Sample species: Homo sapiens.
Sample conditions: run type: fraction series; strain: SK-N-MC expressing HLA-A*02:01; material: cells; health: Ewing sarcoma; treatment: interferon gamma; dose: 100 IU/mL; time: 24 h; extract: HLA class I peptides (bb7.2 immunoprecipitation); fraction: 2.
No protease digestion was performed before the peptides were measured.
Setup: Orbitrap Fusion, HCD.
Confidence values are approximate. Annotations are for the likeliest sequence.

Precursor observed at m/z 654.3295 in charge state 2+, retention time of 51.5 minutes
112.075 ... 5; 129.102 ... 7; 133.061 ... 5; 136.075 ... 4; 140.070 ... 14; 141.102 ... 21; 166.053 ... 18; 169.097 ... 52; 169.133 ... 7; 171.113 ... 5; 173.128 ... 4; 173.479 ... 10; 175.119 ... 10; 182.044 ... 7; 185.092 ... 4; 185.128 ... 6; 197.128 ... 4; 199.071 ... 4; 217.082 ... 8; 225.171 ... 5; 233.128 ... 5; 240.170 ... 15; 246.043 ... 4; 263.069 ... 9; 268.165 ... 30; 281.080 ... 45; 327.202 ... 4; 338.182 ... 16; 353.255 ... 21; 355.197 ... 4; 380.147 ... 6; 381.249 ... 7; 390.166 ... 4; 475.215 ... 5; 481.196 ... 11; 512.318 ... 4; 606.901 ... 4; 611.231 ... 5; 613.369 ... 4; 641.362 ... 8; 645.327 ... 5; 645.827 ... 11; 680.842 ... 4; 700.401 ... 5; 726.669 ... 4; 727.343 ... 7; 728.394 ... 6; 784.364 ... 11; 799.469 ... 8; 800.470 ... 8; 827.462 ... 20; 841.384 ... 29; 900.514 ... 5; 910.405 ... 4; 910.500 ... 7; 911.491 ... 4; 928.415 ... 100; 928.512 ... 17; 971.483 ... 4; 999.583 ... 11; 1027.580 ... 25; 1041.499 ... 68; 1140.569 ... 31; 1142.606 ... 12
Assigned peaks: 166.053 y1; 217.082 y2-CH4SO; 263.069 y2-H2O; 281.080 y2; 380.147 y3; 481.196 y4; 512.318 b4; 613.369 a5; 641.362 b5; 645.327 parent-H2O²⁺; 700.401 a6; 728.394 b6; 799.469 a7; 827.462 b7; 900.514 a8; 910.500 b8-H2O; 911.491 b8-NH3; 928.512 b8; 999.583 a9; 1027.580 b9; 1142.606 b10
Call: RLIEESVTVDM[Oxidation] (99%)
Molecular formula: C54H94N14O21S
Explained intensity: 29%
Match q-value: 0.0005
From protein: Nuclear pore complex protein Nup160 (NUP160, Q12769)
Location: 611-621
Taxon: Homo sapiens
Observed mass: 1306.644 Da